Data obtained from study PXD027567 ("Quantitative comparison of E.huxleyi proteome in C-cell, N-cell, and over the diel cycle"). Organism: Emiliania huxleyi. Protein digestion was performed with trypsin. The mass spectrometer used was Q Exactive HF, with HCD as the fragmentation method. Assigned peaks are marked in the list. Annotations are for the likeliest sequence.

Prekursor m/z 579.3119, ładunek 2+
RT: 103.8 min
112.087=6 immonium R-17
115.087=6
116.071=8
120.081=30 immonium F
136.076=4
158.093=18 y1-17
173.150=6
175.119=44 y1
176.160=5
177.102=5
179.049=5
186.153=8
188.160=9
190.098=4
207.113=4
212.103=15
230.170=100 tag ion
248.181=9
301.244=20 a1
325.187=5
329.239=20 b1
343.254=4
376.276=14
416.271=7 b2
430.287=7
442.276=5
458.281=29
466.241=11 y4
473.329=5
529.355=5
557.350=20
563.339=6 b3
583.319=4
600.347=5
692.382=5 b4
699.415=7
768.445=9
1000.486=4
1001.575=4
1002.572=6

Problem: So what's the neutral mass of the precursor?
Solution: It is 1156.609 Da, since (m/z − 1.00728) × 2 gives that value.

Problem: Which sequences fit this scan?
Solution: (tmt)-VSFESGFR
Posterior probability: 0.99